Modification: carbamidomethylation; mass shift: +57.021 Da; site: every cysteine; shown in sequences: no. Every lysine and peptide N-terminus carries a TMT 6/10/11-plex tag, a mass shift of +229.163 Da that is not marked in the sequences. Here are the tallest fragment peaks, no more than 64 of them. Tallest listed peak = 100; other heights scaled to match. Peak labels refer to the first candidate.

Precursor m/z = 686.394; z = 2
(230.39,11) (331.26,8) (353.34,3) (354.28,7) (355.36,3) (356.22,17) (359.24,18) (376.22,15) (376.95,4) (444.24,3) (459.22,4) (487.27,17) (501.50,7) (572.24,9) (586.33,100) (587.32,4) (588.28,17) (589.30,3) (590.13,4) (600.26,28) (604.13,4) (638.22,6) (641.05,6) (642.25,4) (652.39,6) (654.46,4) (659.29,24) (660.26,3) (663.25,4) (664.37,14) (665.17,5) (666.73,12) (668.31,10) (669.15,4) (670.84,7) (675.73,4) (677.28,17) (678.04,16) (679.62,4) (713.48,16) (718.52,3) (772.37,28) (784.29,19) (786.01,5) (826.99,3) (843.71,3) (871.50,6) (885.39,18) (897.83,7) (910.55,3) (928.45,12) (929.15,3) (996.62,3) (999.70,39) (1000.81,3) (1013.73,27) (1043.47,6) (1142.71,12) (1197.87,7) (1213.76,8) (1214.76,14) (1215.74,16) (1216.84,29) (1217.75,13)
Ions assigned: a1 (331.26), y3-NH3 (356.22), b1 (359.24), y4 (444.24), a2 (459.22), b2 (487.27), a3 (572.24), y6 (588.28), y6+i (589.30), b3 (600.26), y7 (659.29), y7+i (660.26), parent-H2O(2+) (677.28), b4 (713.48), y8 (772.37), b5 (784.29), b6 (871.50), y9 (885.39), b7-H2O (910.55), b7 (928.45), y10-NH3 (996.62), b8 (999.70), b8+i (1000.81), y10 (1013.73)
Suggested sequence: EQLLASGAPTR - firm, 99%
PTMs: only the fixed ones
Chemical formula: C56[13C]4H103N16[15N]O19
Theoretical neutral mass: 1370.7721 Da
Matched intensity: 46%
Observed mass: 1370.773 Da

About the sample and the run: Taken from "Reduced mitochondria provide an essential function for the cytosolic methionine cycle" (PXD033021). The biological source of the sample is Paratrimastix pyriformis. Conditions of this sample: material: cells; tmt channels: differential centrifugation subcellular fractions (LOPIT). Peptides were generated by digestion with trypsin. Which instrument and fragmentation? Orbitrap Fusion and CID. Fragments were measured at unit resolution, so match them within 0.5 m/z.